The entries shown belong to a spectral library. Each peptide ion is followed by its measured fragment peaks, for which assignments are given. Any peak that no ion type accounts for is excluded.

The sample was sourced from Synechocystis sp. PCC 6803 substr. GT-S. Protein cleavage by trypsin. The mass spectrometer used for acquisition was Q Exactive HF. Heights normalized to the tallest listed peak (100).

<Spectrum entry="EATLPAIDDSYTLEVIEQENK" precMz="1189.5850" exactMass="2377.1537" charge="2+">
<mz>387.224 390.198 397.208 415.219 494.264 500.243 501.233 512.231 518.256 565.297 583.308 599.264 629.288 630.277 647.299 668.395 678.382 696.394 760.382 859.452 973.469 973.973 982.479 988.494 1039.026 1039.522 1101.580 1158.542 1202.626 1365.692 1452.719 1567.750 1665.755 1682.778 1795.859 1866.900 1963.963</mz>
<RelativeIntensity>13 6 55 12 5 4 6 16 15 14 10 3 4 2 32 3 12 4 27 20 7 9 63 23 8 14 14 2 24 11 17 17 3 48 17 10 100</RelativeIntensity>
<label>"a4" "y3" "b4-18" "b4" "b5-18" "y4-18" "y4-17" "internal PAIDD" "y4" "b6-18" "b6" "internal PAIDDS" "y5-18" "y5-17" "y5" "a7" "b7-18" "b7" "y6" "y7" "y17-18^2" "y17-17^2" "y17^2" "y8" "y18^2" "y18^2 13C" "y9" "b11-18" "y10" "y11" "y12" "y13" "y14-17" "y14" "y15" "y16" "y17"</label>
</Spectrum>
Confidence: 0.99